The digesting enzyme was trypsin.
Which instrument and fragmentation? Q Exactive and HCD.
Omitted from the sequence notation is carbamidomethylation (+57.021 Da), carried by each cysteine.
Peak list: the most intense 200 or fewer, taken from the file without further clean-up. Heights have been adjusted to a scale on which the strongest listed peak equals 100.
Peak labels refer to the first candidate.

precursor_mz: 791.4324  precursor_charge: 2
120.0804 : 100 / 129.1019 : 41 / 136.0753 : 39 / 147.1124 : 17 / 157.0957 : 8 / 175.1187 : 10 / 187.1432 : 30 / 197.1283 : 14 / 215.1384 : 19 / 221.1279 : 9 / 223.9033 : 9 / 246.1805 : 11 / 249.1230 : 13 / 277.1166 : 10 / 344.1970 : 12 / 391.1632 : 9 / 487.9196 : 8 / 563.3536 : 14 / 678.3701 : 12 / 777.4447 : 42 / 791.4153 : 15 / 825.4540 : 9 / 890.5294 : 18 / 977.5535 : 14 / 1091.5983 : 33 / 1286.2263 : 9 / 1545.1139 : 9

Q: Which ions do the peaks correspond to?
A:
- 147.1124: y1
- 246.1805: y2
- 563.3536: y5
- 678.3701: y6
- 777.4447: y7
- 890.5294: y8
- 977.5535: y9
- 1091.5983: y10
- 215.1384: b2
- 129.1019: y1-H2O
- 197.1283: b2-H2O
- 344.1970: b3-H2O
- 187.1432: a2
- 221.1279: internal TF-CO
- 249.1230: internal TF
- 277.1166: internal FE
- 120.0804: Imm-F

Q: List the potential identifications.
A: LTFENSIVDFGLVK
Posterior probability: 99%
Lower-ranked matches: none

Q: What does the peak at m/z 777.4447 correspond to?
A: The ion observed at m/z 777.4447 is y7. It represents the last 7 residues (VDFGLVK), charge 1+.

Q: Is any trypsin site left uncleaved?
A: Missed cleavages: none.

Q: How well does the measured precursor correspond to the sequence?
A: Error in ppm: +3.3 (calculated m/z 791.4298).

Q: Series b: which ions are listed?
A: b2.